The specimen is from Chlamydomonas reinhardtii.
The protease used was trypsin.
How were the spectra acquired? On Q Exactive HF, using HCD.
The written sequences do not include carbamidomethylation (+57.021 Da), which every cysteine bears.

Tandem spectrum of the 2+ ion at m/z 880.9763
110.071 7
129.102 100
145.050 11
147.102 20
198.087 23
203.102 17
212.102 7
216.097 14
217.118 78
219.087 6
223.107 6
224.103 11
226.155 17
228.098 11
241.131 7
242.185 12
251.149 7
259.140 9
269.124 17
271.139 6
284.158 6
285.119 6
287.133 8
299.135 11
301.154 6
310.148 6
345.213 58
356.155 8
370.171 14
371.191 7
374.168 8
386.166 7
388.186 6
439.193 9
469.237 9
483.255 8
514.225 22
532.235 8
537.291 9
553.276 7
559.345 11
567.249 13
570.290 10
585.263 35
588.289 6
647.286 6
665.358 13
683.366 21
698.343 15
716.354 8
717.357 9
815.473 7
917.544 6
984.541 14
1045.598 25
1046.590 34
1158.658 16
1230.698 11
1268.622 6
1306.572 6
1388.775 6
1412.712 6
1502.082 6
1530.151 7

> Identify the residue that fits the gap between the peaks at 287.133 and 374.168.
Observed difference: 87.035. Matching residue: serine (S). Residue mass: 87.032.

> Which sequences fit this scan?
AGSASGTAIGAASTVTIKPT
Est. probability: 99%

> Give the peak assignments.
| m/z | ion |
|---|---|
| 217.118 | y2 |
| 345.213 | y3 |
| 585.263 | b8-H2O |
| 1045.598 | y11 |
| 198.087 | b3-H2O |
| 514.225 | b7-H2O |
| 269.124 | b4-H2O |
| 1158.658 | y12 |
| 698.343 | b9-H2O |
| 216.097 | b3 |
| 559.345 | y5 |
| 259.140 | a4 |
| 356.155 | b5-H2O |
| 287.133 | b4 |
| 374.168 | b5 |
| 532.235 | b7 |
| 716.354 | b9 |
| 917.544 | y9 |

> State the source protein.
Uncharacterized protein (CHLRE_09g392867v5, A0A2K3DCH9), residues 1878 to 1897; it is shared, with other genes numbering 1.